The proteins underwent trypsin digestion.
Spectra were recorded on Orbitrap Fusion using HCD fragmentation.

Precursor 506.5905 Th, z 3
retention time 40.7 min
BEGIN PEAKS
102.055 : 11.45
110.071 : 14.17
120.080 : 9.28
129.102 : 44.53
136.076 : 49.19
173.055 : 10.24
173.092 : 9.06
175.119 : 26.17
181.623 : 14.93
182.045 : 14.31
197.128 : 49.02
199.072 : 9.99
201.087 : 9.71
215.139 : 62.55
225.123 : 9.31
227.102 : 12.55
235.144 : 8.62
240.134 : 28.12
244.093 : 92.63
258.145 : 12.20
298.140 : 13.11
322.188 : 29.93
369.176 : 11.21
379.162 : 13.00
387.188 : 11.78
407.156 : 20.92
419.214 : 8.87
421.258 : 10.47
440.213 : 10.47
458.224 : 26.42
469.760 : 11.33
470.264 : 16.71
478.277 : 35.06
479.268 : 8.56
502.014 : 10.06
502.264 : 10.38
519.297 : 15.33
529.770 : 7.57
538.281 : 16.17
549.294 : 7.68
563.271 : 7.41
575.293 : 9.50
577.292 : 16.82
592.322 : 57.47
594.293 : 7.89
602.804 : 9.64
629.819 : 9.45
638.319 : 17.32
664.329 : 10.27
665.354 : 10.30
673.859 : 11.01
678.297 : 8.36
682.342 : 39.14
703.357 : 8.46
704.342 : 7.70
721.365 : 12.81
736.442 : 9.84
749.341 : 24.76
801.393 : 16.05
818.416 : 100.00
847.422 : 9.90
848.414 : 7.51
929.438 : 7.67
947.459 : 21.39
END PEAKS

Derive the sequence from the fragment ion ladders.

The neutral mass of the precursor (m/z 506.5905, 3+) is 1516.750 Da.

We read the y series from the C-terminus, starting from water plus a proton (19.018):
y1 175.119: +156.101 = R
y2 322.188: +147.069 = F
y3 421.258: +99.070 = V
y4 478.277: +57.019 = G
y5 592.322: +114.045 = N
y6 721.365: +129.043 = E
y7 818.416: +97.051 = P
y8 947.459: +129.043 = E
From: last y ion; to: whole peptide (MH+); difference: 570.30 = residues left unassigned

So far the sequence reads <gap 570.30>EPENGVFR, with masses in place of the unread parts.

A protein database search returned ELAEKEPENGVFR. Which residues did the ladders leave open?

- ELAEK: calculated 570.301, observed 570.30
Total: 1516.752 Da calculated, 1516.750 Da from the precursor.

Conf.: high
Assignments: a1 at 102.06; F immonium at 120.08; internal AE-CO at 173.09; y1 at 175.12; internal AE at 201.09; a2 at 215.14; b2-H2O at 225.12; internal EP at 227.10; internal EK-H2O at 240.13; internal EN at 244.09; internal EK at 258.15; y2 at 322.19; internal EKE-H2O at 369.18; internal EKE at 387.19; y3 at 421.26; internal AEKE at 458.22; y4 at 478.28; y9-NH3^2+ at 529.77; y9^2+ at 538.28; y5-NH3 at 575.29; y5 at 592.32; y10-NH3^2+ at 594.29; y10^2+ at 602.80; y11^2+ at 638.32; b6-H2O at 682.34; y6-H2O at 703.36; y6-NH3 at 704.34; y6 at 721.37; y7-NH3 at 801.39; y7 at 818.42; y8 at 947.46